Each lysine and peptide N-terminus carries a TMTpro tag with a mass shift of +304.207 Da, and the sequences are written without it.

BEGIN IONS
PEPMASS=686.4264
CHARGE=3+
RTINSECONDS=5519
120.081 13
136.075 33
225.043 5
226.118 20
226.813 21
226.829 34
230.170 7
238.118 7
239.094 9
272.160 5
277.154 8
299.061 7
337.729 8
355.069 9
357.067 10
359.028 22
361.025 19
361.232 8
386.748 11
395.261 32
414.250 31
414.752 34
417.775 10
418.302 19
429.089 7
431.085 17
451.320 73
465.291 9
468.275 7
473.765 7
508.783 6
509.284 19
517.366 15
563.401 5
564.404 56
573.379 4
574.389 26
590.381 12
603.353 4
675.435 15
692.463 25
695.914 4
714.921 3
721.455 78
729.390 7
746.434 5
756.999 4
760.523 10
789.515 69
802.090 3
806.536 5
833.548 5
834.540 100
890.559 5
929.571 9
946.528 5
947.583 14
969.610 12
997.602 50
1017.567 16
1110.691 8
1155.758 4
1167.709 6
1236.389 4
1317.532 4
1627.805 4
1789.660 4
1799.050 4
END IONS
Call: IVGFLYLGTPQLK
ID confidence: very strong, 99%
Modified residues: only the fixed ones
Intensity explained: 63%
Precursor neutral mass: 2056.257 Da
Peak labels:
120.08 F immonium
136.08 Y immonium
226.12 int PQ
272.16 int LGT
277.15 int LY
386.75 y_4-NH3²⁺
395.26 y_4²⁺
418.30 b_1
451.32 y_1
465.29 y_6-H2O²⁺
517.37 b_2
564.40 y_2
574.39 b_3
675.44 y_3-NH3
692.46 y_3
721.46 b_4
789.52 y_4
834.54 b_5
890.56 y_5
929.57 y_6-H2O
947.58 y_6
969.61 a_6
997.60 b_6
1110.69 b_7
1167.71 b_8

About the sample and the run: Protease for the digest: trypsin. Spectra were acquired on Orbitrap Fusion Lumos.